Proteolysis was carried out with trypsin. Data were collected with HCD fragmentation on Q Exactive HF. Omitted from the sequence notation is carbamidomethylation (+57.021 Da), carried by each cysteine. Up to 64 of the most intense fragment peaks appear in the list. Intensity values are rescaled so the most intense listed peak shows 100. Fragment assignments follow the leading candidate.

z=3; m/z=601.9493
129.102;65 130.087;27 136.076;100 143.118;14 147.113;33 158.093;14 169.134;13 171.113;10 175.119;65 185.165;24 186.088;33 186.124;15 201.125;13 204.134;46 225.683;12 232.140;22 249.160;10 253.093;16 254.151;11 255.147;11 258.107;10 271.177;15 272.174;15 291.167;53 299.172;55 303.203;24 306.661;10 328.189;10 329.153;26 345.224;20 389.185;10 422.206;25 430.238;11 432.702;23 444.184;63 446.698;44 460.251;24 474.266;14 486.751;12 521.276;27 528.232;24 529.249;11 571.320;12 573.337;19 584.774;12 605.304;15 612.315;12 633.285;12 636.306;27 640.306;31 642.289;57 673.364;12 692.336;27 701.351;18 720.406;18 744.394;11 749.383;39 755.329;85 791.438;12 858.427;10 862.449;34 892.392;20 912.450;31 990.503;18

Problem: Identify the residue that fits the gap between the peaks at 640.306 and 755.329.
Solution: Gap 115.023: aspartate (D), residue mass 115.027.

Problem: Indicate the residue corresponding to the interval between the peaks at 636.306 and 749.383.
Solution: The separation is 113.077, consistent with leucine or isoleucine (L/I) at residue mass 113.084.

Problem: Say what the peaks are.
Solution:
147.113	y1 +K
204.134	y2 +G
291.167	y3 +S
422.206	y4 +M
521.276	y5 +V
636.306	y6 +D
749.383	y7 +L
912.450	y8 +Y
444.184	b4
640.306	b6 +PV
755.329	b7 +D
892.392	b8 +H
446.698	b8++
528.232	b9++ +Y
584.774	b10++ +L
642.289	b11++ +D
129.102	y1-H2O
130.087	y1-NH3
186.124	y2-H2O
633.285	b11-H2O++
612.315	a6
253.093	internal DH
328.189	internal LDV
136.076	imm Y

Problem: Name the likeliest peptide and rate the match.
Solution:
- DGRDPVDHYLDVMSGK, 99%
Probably co-isolated: VIQGLSMAIDR, 2+, precursor 601.83. Ions: y1 175.119, y4 474.266, y5 605.304, y6 692.336, y8 862.449, y9 990.503